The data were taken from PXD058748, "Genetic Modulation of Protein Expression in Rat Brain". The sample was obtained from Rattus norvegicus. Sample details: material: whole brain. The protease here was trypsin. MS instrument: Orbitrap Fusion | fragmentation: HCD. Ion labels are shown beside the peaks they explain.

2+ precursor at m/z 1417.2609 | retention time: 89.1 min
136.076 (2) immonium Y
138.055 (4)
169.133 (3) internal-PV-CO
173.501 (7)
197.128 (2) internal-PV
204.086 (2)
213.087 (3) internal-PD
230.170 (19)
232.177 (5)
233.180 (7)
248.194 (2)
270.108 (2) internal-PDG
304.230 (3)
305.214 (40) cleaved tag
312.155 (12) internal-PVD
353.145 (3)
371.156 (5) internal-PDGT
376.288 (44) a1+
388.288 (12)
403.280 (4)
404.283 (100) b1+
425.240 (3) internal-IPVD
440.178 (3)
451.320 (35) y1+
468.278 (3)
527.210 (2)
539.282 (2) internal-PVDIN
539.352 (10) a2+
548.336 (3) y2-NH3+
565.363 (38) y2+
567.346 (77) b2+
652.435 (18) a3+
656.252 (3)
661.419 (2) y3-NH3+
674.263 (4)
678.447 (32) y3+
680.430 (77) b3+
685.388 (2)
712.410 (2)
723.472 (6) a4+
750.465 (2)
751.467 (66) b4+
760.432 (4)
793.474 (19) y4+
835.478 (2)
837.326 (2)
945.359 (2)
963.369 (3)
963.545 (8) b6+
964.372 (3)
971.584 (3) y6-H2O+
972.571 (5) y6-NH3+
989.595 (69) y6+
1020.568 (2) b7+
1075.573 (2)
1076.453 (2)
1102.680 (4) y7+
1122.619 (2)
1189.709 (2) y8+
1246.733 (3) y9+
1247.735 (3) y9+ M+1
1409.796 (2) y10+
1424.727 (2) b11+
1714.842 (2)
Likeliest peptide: [TMTpro]-VYLAPDGTSSEYGSIPVDINK[TMTpro]
Certainty: 99%
Modified residues: a TMTpro tag on the N-terminus and a TMTpro tag on K21
Chemical formula: C115[13C]14H203N25[15N]4O41
Calculated monoisotopic mass: 2832.5042 Da
Error: +1.1 ppm
Explained intensity: 86%
Bond coverage: 15 of 20
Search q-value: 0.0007
Precursor neutral mass: 2832.507 Da